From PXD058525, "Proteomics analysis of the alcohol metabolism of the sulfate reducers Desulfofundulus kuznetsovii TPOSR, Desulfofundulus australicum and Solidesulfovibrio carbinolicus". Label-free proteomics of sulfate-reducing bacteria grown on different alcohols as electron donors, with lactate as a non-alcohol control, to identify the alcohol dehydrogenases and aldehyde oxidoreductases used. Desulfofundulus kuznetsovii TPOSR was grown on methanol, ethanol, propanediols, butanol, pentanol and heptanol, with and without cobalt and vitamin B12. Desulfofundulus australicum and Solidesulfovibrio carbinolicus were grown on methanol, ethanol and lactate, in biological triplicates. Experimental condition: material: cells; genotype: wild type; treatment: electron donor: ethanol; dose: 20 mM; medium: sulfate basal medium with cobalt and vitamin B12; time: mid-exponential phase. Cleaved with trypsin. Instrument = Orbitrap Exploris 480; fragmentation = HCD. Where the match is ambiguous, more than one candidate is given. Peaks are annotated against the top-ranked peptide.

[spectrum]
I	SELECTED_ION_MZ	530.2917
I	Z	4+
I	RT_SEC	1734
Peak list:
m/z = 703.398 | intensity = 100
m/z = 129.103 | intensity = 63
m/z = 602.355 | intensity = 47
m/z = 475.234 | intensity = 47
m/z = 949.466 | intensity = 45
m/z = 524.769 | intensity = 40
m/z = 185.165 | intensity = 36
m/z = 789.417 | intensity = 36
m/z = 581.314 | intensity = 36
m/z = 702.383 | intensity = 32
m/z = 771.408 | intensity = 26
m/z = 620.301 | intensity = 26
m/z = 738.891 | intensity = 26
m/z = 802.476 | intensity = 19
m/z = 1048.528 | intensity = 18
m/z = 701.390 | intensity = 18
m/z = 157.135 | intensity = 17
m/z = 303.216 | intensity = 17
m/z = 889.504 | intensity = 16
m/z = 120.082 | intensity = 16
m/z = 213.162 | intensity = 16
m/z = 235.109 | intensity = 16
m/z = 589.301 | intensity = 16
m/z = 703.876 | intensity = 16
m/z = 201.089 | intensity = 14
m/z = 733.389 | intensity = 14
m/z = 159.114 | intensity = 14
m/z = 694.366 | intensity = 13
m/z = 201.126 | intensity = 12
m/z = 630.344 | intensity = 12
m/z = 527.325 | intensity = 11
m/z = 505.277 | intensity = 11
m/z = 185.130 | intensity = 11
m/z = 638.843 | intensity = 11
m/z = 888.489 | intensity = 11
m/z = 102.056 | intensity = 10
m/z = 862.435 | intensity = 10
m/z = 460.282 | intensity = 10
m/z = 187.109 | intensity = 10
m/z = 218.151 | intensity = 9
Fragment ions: 303.216 = y2 | 505.277 = y4 | 620.301 = y5 | 733.389 = y6 | 862.435 = y7 | 949.466 = y8 | 475.234 = y8²⁺ | 1048.528 = y9 | 524.769 = y9²⁺ | 581.314 = y10²⁺ | 527.325 = b5 | 102.056 = imm(E)
Rank 1: LKIGDETTVIVSEIDSDKR
Conf.: near certain, 99%
Mods: none | Elemental formula: C90H156N24O34 | Theoretical neutral mass: 2117.1216 Da | Mass error: +7.6 ppm | Matched intensity: 31% | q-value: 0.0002
Probably mixed in: DFKPTLSVTAAELAK/3 at m/z 530.97, with 218.151 = y2 | 460.282 = y4 | 589.301 = b5 | 602.355 = y6 | 702.383 = b6 | 789.417 = b7 | 802.476 = y8 | 888.489 = b8 | 889.504 = y9